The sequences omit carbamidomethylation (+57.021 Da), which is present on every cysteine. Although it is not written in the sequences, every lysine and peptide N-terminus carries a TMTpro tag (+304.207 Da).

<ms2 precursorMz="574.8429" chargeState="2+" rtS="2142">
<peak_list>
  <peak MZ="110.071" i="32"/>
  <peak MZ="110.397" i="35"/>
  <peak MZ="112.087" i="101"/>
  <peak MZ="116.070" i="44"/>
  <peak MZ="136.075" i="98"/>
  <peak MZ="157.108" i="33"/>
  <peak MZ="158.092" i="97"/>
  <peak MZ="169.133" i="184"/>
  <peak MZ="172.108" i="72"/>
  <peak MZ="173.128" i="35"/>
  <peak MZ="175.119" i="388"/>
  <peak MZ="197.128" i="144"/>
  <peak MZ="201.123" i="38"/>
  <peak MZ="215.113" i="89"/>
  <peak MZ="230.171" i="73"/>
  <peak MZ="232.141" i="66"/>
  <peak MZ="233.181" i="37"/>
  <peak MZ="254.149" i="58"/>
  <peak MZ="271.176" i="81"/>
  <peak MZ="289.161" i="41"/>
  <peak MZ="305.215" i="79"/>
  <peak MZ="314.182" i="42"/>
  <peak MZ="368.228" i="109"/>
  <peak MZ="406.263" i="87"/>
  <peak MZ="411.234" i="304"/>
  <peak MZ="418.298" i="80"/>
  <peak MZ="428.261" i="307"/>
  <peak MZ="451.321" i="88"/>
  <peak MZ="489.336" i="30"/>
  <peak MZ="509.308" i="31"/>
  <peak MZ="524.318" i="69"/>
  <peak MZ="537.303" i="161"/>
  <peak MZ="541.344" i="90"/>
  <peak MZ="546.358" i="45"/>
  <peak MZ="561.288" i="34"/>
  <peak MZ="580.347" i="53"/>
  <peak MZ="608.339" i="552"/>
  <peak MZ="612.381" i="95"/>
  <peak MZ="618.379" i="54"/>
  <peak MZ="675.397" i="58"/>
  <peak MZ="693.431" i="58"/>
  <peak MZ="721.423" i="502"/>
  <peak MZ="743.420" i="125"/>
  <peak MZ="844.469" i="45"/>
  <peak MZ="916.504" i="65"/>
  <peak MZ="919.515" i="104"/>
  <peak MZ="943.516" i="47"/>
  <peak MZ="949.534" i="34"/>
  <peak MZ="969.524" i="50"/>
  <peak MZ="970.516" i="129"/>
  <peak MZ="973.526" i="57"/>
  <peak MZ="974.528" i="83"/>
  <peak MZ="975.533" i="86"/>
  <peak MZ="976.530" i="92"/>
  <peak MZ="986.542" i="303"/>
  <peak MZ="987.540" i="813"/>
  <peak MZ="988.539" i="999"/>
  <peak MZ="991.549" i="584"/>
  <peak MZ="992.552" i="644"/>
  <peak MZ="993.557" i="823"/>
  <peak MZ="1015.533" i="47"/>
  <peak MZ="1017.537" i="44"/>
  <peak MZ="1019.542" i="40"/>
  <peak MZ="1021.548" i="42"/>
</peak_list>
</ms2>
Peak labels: y1 +R (175.119) | y2 +G (232.141) | y4 +PV (428.261) | y5 +L (541.344) | y5^2+ (271.176) | y6 +A (612.381) | y7 +M (743.420) | b1 +T (406.263) | b2 +M (537.303) | b3 +A (608.339) | b4 +L (721.423) | y1-H2O (157.108) | y1-NH3 (158.092) | y2-NH3 (215.113) | y3-NH3 (314.182) | y4-NH3 (411.234) | y5-NH3 (524.318) | a2 (509.308) | a3 (580.347) | a4 (693.431) | internal PVG (254.149) | imm R-NH3 (112.087) | tag ion (305.215)
Leading candidate: TMALPVGR - confident
Molecular formula: C44[13C]7H90N12[15N]2O13S; Share of listed intensity explained: 35%; Precursor neutral mass: 1147.671 Da; Residues the ladder does not order: P5-V6

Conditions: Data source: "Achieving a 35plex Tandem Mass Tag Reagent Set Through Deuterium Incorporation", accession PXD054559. The sample originates from Homo sapiens. Experimental condition: material: cells. Proteolysis: trypsin. For these spectra the fragmentation method was HCD.